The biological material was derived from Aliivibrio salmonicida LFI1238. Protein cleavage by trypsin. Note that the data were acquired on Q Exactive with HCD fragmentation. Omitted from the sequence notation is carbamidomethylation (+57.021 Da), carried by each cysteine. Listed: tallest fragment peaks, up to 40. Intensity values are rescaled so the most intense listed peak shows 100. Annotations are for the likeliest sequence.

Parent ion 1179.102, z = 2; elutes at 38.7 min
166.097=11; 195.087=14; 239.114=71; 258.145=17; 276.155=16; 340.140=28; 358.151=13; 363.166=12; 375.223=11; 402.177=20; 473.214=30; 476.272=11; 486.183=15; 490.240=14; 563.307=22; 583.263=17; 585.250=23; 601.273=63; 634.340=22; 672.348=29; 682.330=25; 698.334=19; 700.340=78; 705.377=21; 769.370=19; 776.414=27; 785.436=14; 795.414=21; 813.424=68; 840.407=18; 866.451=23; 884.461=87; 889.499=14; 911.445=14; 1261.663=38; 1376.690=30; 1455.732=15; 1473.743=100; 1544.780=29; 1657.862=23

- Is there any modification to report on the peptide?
  Yes. Modification entry: deamidation on N10.

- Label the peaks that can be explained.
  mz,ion
276.155,y2
375.223,y3
476.272,y4
563.307,y5
634.340,y6
705.377,y7
776.414,y8
889.499,y9
1261.663,y13
1376.690,y14
1473.743,y15
1544.780,y16
1657.862,y17
239.114,b2
402.177,b3
473.214,b4
601.273,b5
700.340,b6
813.424,b7
884.461,b8
258.145,y2-H2O
1455.732,y15-H2O
583.263,b5-H2O
682.330,b6-H2O
795.414,b7-H2O
866.451,b8-H2O
672.348,a6
363.166,int YAQ
486.183,int PN(deam)GSE
585.250,int PN(deam)GSEV

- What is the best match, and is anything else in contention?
  HTYAQVIAPN(deam)GSEVIAAASTVEK (0.98)

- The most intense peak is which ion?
  That's y15 at m/z 1473.743, in other words the last 15 residues (PNGSEVIAAASTVEK), charge 1+.

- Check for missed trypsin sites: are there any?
  Missed cleavages: none.

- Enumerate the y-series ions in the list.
  y2, y3, y4, y5, y6, y7, y8, y9, y13, y14, y15, y16 and y17.